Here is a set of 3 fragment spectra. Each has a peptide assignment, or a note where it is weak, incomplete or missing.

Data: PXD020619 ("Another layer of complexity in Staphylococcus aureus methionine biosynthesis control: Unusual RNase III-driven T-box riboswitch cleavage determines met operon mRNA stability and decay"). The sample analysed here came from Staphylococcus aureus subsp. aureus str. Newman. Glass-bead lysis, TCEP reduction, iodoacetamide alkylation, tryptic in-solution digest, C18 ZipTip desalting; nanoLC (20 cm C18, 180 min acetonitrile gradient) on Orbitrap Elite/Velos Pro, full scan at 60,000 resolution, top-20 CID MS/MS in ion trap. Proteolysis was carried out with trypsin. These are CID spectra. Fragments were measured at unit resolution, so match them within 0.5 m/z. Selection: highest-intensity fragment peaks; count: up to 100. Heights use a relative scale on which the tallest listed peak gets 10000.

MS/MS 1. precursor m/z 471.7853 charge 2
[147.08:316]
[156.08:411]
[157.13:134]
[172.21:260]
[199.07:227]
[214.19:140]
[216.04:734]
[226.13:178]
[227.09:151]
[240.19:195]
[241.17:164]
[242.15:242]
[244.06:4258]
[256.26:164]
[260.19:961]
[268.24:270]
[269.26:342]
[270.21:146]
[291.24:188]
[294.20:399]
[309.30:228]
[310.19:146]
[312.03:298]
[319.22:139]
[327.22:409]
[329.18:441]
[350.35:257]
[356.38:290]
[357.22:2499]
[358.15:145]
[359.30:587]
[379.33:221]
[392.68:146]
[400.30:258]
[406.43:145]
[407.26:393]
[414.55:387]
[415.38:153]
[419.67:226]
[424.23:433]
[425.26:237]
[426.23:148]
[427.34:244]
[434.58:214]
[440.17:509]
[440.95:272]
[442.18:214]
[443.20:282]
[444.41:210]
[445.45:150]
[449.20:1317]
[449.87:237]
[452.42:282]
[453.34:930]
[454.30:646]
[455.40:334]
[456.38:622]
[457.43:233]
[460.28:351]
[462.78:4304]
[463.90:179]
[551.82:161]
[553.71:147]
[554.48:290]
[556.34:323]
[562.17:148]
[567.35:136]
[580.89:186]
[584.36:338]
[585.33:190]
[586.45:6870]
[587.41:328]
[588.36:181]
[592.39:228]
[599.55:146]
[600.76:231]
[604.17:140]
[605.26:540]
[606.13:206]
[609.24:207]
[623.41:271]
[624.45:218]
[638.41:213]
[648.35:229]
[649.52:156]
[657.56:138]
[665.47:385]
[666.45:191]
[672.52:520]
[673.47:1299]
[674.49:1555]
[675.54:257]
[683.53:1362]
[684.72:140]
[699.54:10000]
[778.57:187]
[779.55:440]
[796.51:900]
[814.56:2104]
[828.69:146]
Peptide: (cam)-ADLLNVLK
Confidence: 65%
Close rivals: AD(cam)LLNVLK (5%); other (30%)
Fragment matches under the best match: y(1) (147.08) | b(2) (244.06) | y(2) (260.19) | a(3) (329.18) | b(3) (357.22) | b(3) isotope (358.15) | y(3) (359.30) | precursor-H2O++ (462.78) | b(5) (584.36) | y(5) (586.45) | y(5) isotope (587.41) | b(6)-H2O (665.47) | b(6) (683.53) | b(6) isotope (684.72) | y(6) (699.54) | b(7)-NH3 (779.55) | b(7) (796.51) | y(7) (814.56)

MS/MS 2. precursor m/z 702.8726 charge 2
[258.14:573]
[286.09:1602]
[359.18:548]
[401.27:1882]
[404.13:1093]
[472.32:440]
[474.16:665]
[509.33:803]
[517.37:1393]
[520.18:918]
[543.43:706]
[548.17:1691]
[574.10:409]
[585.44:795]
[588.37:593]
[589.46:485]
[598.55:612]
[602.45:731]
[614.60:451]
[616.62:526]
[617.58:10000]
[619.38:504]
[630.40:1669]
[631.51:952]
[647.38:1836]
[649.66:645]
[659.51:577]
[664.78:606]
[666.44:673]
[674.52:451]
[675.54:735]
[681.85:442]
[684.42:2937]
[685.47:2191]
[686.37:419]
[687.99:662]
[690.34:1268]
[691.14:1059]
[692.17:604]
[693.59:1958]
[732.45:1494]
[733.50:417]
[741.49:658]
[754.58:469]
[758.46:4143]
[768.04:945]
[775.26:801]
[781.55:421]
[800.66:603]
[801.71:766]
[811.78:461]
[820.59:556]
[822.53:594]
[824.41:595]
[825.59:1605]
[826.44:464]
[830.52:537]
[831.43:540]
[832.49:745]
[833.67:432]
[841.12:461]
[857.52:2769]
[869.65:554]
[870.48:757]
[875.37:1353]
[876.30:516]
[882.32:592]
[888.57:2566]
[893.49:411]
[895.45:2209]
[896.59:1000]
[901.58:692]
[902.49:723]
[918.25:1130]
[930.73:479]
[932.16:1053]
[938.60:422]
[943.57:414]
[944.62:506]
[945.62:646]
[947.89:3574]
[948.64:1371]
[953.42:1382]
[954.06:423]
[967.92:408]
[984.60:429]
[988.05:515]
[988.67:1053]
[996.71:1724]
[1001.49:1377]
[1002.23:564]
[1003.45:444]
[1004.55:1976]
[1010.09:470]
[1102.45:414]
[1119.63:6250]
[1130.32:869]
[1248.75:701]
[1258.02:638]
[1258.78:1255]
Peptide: (cam)-VEDFVQLLEGAK
Confidence: 80%
Close rivals: other (20%)
Fragment matches: b(2) (286.09) | b(3) (401.27) | y(4) (404.13) | y(5) (517.37) | a(4) (520.18) | b(4) (548.17) | a(5) (619.38) | y(6) (630.40) | b(5) (647.38) | y(7)-NH3 (741.49) | y(7) (758.46) | b(6) (775.26) | y(8) (857.52) | b(7)-H2O (870.48) | b(7) (888.57) | b(8)-NH3 (984.60) | b(8) (1001.49) | y(9) (1004.55) | y(10) (1119.63) | y(11) (1248.75) | b(11) (1258.78)

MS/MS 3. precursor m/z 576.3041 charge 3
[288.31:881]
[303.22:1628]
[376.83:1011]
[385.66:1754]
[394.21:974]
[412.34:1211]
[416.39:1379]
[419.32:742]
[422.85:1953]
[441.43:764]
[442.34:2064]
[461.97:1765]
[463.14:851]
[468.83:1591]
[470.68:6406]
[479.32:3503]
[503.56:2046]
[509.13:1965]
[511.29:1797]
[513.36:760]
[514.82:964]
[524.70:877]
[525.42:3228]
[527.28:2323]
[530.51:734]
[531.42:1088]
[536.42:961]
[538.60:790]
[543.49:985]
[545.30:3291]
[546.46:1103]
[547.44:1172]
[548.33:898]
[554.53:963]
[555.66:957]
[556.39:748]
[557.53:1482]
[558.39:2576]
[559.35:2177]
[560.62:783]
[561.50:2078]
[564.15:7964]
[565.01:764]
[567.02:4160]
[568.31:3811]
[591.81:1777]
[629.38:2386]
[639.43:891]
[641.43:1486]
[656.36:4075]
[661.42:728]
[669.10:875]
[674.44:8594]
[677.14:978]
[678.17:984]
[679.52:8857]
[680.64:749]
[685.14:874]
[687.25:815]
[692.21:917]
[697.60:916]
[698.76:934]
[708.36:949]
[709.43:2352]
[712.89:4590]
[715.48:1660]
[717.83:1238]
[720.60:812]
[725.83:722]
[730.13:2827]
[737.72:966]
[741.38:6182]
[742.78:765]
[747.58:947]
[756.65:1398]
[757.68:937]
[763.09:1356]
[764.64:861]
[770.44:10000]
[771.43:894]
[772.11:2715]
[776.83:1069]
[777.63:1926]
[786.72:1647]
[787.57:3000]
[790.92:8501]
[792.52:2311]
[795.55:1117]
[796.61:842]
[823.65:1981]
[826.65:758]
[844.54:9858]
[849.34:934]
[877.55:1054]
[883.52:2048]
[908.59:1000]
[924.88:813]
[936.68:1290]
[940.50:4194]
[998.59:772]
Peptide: (cam)-RPNTDELGLEELGVK
Confidence: 75%
Close rivals: RPNTD(cam)ELGLEELGVK (10%); other (15%)
Fragment matches under the best match: y(3) (303.22) | y(7)++ (394.21) | y(4) (416.39) | y(8)++ (422.85) | b(7)++ (442.34) | b(8)++ (470.68) | y(9)++ (479.32) | b(9)++ or y(5)-H2O (527.28) | y(5) (545.30) | y(5) isotope (546.46) | b(10)++ (591.81) | b(5) (641.43) | b(11)++ (656.36) | y(6) (674.44) | b(12)++ (712.89) | b(13)++ (741.38) | b(6) (770.44) | b(6) isotope (771.43) | y(7) (787.57) | b(14)++ (790.92) | y(8) (844.54) | b(7) (883.52) | b(8) (940.50)